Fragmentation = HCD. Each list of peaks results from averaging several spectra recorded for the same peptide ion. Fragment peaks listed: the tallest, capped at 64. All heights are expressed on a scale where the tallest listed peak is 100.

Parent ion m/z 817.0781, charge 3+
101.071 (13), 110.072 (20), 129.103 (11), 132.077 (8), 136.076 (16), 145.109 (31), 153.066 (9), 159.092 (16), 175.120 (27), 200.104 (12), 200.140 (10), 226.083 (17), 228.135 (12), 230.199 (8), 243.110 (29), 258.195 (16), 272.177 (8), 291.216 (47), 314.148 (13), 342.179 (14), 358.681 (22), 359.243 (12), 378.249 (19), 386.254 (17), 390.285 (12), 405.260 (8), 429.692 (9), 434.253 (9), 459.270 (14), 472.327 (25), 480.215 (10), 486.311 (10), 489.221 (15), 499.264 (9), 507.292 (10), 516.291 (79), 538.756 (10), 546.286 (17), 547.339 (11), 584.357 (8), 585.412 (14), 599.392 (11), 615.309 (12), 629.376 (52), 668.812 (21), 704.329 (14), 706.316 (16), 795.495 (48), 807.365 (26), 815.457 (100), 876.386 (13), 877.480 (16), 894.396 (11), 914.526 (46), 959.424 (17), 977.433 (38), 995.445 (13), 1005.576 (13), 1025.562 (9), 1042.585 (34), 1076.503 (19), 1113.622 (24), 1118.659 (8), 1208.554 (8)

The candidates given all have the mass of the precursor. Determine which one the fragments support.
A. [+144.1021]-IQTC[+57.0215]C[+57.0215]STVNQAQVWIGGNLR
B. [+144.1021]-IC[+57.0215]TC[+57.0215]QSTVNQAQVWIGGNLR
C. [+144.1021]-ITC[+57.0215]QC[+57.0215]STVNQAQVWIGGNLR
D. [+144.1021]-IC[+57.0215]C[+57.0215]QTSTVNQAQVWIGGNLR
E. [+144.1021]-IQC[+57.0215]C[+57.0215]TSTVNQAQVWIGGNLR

E.

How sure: 99%
Ion assignments: 175.120 = y1+, 459.270 = y4+, 516.291 = y5+, 629.376 = y6+, 815.457 = y7+, 914.526 = y8+, 1042.585 = y9+, 1113.622 = y10+, 258.195 = b1+, 386.254 = b2+, 546.286 = b3+, 706.316 = b4+, 807.365 = b5+, 894.396 = b6+, 995.445 = b7+, 1208.554 = b9+, 499.264 = y5-NH3+, 1025.562 = y9-NH3+, 876.386 = b6-H2O+, 977.433 = b7-H2O+, 1076.503 = b8-H2O+, 230.199 = a1+, 200.104 = int. QA, 200.140 = int. QV-CO, 228.135 = int. QV, 243.110 = int. NQ, 314.148 = int. NQA, 342.179 = int. VNQ, 101.071 = immonium Q, 159.092 = immonium W, 145.109 = cleaved tag